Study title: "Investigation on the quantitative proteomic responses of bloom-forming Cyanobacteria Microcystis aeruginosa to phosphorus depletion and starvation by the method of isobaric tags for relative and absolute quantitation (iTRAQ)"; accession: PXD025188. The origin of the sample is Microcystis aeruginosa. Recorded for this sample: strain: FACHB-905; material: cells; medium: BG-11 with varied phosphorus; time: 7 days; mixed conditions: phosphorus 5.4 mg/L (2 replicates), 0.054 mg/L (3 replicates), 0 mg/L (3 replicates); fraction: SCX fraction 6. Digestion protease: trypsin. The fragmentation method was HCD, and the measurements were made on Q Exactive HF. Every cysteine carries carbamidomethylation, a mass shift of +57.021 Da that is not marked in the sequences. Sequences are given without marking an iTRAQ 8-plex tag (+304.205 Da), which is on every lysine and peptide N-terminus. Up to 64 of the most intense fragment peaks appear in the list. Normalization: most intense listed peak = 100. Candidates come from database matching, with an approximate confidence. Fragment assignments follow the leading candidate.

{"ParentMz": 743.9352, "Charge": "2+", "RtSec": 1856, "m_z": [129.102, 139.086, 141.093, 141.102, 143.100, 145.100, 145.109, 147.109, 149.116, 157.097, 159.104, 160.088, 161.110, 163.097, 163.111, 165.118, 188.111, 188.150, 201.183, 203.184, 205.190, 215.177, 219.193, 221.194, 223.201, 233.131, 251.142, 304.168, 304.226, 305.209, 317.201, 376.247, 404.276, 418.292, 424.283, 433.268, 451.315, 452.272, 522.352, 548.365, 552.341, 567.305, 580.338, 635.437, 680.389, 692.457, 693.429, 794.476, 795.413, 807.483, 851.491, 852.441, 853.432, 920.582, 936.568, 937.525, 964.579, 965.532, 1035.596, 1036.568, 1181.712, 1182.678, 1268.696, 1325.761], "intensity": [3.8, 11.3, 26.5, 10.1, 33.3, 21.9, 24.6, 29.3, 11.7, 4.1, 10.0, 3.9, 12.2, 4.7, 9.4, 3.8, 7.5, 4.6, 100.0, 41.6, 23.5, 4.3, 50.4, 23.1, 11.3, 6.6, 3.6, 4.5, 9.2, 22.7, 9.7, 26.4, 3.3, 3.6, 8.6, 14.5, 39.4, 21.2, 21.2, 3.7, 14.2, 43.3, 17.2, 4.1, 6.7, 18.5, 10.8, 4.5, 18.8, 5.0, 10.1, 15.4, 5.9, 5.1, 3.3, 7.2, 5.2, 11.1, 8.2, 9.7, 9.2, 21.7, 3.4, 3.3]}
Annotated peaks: 451.315 y1 +K; 522.352 y2 +A; 635.437 y3 +L; 692.457 y4 +G; 807.483 y5 +D; 1035.596 y7 +DL; 452.272 b1 +F; 567.305 b2 +D; 680.389 b3 +L; 795.413 b4 +D; 852.441 b5 +G; 965.532 b6 +L; 1036.568 b7 +A; 424.283 a1; 937.525 a6; 305.209 whole tag
Candidate sequences:
#1 FDLDGLAK (99%)
Elemental formula: C54[13C]14H111N15[15N]2O19
Monoisotopic mass: 1485.8653 Da
Mass error: -6.3 ppm
Share of listed intensity explained: 28%
Cleavages seen: 7 of 7
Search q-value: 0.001
Residues whose order the peaks leave open: none